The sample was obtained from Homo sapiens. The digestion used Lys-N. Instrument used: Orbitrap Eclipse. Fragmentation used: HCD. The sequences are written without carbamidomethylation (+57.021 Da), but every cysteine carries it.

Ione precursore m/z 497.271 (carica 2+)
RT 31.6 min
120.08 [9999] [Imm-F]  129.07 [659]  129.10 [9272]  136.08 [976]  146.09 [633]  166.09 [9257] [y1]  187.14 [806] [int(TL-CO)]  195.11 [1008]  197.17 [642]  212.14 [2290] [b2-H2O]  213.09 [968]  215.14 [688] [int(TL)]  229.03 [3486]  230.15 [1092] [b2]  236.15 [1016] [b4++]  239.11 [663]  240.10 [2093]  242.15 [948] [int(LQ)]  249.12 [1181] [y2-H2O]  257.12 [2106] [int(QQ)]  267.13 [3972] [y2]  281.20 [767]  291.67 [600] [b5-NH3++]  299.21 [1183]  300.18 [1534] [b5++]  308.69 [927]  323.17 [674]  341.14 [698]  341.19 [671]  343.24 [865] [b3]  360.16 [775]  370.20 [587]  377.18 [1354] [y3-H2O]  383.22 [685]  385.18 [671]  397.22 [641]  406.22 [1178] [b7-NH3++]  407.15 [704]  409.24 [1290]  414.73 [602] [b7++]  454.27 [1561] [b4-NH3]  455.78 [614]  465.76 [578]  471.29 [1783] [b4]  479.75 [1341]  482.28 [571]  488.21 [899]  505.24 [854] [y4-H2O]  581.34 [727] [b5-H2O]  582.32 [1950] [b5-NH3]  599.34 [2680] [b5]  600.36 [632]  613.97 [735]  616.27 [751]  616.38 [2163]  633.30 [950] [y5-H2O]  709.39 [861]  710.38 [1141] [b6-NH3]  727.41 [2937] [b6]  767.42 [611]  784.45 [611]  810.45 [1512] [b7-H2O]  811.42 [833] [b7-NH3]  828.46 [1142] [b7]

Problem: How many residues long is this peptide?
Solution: It has 8 residues.

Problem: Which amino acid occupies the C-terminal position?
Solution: Phenylalanine (F)

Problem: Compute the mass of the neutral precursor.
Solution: It is 992.527 Da, since (m/z − 1.00728) × 2 gives that value.

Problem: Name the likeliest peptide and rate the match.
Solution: KTLQQQTF (99%)

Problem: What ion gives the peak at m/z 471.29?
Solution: The ion b4 accounts for m/z 471.29: the first 4 residues (KTLQ), charge 1+.

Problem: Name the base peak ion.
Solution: That's Imm-F at m/z 120.08, in other words the immonium ion of phenylalanine.

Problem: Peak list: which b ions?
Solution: b2, b3, b4, b5, b6 and b7.